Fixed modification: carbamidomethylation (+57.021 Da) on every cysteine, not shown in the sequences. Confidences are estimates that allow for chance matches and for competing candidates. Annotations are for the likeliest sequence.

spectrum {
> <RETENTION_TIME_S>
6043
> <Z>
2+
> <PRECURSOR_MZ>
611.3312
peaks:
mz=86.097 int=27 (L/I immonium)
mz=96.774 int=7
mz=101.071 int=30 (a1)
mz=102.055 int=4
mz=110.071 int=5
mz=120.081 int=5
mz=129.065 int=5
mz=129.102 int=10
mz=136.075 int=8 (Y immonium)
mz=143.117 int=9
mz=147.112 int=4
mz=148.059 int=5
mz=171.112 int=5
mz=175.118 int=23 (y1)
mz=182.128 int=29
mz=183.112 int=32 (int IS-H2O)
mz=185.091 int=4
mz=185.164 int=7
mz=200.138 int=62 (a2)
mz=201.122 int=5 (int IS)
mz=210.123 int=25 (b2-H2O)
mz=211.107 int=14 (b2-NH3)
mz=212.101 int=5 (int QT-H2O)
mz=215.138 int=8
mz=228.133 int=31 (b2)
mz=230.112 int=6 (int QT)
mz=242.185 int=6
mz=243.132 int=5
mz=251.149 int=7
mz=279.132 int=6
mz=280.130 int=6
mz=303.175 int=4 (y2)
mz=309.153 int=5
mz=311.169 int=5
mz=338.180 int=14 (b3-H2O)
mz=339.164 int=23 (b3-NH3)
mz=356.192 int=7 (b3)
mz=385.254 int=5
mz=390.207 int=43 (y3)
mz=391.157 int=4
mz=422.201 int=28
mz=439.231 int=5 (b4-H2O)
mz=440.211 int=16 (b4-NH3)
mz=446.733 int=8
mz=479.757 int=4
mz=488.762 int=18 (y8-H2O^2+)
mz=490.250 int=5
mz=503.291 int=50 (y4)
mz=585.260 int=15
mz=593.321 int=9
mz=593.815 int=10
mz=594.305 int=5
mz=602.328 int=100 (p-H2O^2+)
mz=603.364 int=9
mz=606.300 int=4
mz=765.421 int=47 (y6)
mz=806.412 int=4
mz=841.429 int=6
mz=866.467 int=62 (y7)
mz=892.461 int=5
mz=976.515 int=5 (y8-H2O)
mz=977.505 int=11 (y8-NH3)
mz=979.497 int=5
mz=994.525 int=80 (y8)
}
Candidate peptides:
* QVQTYVISQR | very high
Modifications: none
Chemical formula: C53H88N16O17
Precursor error: -2.9 ppm
Intensity explained: 73%
Cleavages seen: 7 of 9
Order not fixed by the main ion series: Q1-V2, Y5-V6

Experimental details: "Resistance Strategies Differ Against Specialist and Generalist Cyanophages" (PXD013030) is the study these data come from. Experimental condition: organism: Synechococcus; treatment: cyanophage infection. Cleaved with trypsin. Setup: Q Exactive, HCD.